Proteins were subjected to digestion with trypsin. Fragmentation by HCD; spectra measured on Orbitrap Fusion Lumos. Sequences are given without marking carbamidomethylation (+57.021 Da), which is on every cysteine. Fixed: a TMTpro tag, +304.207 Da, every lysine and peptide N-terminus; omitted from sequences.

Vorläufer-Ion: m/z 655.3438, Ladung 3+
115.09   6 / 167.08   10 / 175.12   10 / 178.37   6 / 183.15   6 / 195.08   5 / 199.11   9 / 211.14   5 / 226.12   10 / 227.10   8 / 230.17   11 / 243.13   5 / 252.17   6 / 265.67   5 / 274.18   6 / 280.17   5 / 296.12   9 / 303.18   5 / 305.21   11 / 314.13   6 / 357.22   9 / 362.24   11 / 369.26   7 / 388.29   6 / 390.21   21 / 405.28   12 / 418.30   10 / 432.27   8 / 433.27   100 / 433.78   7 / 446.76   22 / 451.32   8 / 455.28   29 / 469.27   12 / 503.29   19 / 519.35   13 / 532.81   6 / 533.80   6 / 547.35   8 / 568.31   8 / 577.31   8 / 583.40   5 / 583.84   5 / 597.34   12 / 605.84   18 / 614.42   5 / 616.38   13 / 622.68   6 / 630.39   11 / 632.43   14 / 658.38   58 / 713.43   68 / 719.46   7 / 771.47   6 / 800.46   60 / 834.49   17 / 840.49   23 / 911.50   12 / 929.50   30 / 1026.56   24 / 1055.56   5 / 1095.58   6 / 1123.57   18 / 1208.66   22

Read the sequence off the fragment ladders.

The precursor m/z of 655.3438 at charge 3+ translates to a neutral mass of 1963.010 Da.

The y ladder begins at 19.018 (water plus a proton) and is read from the C-terminus:
y1 175.12: +156.10 = R
y 303.18: +128.06 = a gap that may be Q, or A + G (this step gives no order)
y 390.21: +87.03 = S
y 503.29: +113.08 = L/I
y 616.38: +113.09 = L/I
y 713.43: +97.05 = P
y 800.46: +87.03 = S
y 929.50: +129.04 = E
y 1026.56: +97.06 = P
Subtracting the last y ion from MH+: 937.46 = an unread stretch

b series, reading in from the N-terminus, initial value a proton (1.007):
b1 362.24: +361.23 = G with the terminal +304.21
b2 433.27: +71.03 = A
b4 658.38: +225.11 = a gap that may be P + Q (this step gives no order)
b5 771.47: +113.09 = L/I

Given the precursor mass, the b ion at 771.47 and the y ion at 1026.56 break bonds that are 166.99 apart: S(+79.97)

Together the steps give GA{225.11}LS(+79.97)PESPLLS{128.06}R, with each open stretch written as its mass. Leu and Ile weigh the same, so both are written L.

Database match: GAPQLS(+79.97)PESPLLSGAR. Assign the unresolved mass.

- PQ: calculated 225.111, observed 225.11
- GA: calculated 128.059, observed 128.06
Whole peptide: calculated 1963.010 Da, measured 1963.010.

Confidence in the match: 99%
Assignments: 433.27 b2 | 713.43 y7 | 800.46 y8 | 658.38 b4 | 929.50 y9 | 1026.56 y10 | 840.49 b6-H3PO4 | 1208.66 y12-H3PO4 | 390.21 y4 | 503.29 y5 | 616.38 y6 | 405.28 a2 | 911.50 y9-H2O | 362.24 b1 | 305.21 cleaved tag | 630.39 a4 | 226.12 internal-PQ | 175.12 y1 | 199.11 internal-PE-CO | 296.12 internal-PES-H2O | 357.22 y7(2+) | 227.10 internal-PE | 771.47 b5 | 183.15 internal-PL-CO | 314.13 internal-PES | 1095.58 y11-H3PO4 | 622.68 parent-H3PO4(3+) | 211.14 internal-PL | 303.18 y3